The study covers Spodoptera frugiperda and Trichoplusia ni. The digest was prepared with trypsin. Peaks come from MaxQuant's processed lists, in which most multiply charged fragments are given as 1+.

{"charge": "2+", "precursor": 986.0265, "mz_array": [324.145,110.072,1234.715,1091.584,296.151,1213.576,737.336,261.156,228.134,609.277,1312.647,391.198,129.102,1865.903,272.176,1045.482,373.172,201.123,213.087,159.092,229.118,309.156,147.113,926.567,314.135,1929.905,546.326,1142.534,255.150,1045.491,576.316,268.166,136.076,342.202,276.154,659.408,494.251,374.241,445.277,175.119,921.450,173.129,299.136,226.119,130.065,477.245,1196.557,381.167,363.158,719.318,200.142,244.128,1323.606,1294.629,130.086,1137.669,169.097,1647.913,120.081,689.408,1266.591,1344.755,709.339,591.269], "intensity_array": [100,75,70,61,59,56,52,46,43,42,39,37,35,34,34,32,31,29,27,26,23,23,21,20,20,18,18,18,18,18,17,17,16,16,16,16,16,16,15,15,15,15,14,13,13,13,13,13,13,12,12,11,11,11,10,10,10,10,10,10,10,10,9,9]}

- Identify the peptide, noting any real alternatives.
  HWGIDQPPNPAVLTALNK
Assignment confidence: 0.99
Could also be: none

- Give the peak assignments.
  110.072: imm(H), 129.102: y1-18, 130.086: y1-17, 147.113: y1, 159.092: imm(W), 169.097: internal-PA, 201.123: internal-ID-28, 226.119: internal-QP, 228.134: internal-LN, 229.118: internal-ID, 244.128: y2-17, 261.156: y2, 268.166: internal-PAV, 296.151: a2, 309.156: internal-PPN, 324.145: b2, 363.158: b3-18, 374.241: y3, 381.167: b3, 445.277: y4, 477.245: internal-PPNPA, 494.251: b4, 546.326: y5, 576.316: internal-PPNPAV, 591.269: b5-18, 609.277: b5, 659.408: y6, 709.339: a6, 737.336: b6, 926.567: y9, 1045.482: b9, 1137.669: y11, 1142.534: b10, 1196.557: b11-17, 1213.576: b11, 1234.715: y12, 1294.629: b12-18, 1312.647: b12, 1344.755: y13-18, 1647.913: y16

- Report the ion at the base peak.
  m/z 324.145 is identified as b2, representing the first 2 residues (HW), charge 1+.